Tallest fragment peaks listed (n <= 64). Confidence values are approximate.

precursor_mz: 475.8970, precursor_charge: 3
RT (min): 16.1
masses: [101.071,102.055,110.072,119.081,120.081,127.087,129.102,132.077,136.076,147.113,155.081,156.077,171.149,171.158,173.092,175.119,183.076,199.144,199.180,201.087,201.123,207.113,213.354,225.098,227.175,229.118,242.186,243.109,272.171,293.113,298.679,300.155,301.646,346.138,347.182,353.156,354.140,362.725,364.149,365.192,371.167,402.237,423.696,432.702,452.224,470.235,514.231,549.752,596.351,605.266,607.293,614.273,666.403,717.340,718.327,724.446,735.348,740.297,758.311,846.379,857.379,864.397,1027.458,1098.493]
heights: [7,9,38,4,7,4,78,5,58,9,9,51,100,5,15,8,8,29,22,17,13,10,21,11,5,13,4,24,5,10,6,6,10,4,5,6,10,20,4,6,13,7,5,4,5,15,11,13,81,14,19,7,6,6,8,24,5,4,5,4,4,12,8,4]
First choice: VVEAYEQHVQSH (secure)
Mods: none
Chemical formula: C62H92N18O21
Calculated mass: 1424.6684 Da
Precursor mass error: +0.5 ppm
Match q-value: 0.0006
Residues the ladder does not order: none
Assignments: 101.07 imm. Q, 102.06 imm. E, 110.07 imm. H, 136.08 imm. Y, 156.08 y1, 171.15 a2, 173.09 int. EA-CO, 183.08 int. EA-H2O, 199.14 b2, 201.09 int. EA, 201.12 int. VE-CO, 225.10 y2-H2O, 229.12 int. VE, 243.11 y2, 293.11 int. YE, 300.16 int. VEA, 346.14 int. EAY-H2O, 353.16 y3-H2O, 354.14 y3-NH3, 364.15 int. EAY, 365.19 int. QHV, 371.17 y3, 423.70 y7-H2O++, 432.70 y7++, 452.22 y4-H2O, 470.24 y4, 514.23 y8++, 549.75 y9++, 605.27 y10-H2O++, 607.29 y5, 614.27 y10++, 717.34 y6-H2O, 718.33 y6-NH3, 735.35 y6, 846.38 y7-H2O, 864.40 y7, 1027.46 y8, 1098.49 y9

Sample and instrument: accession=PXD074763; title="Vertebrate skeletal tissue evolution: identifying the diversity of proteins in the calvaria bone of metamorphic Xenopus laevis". The sample derives from Xenopus laevis. Recorded for this sample: material: calvaria bone (frontoparietal); time: stage NF60 (metamorphic tadpole). Digest: trypsin. Instrument: Q Exactive HF-X; fragmentation: HCD.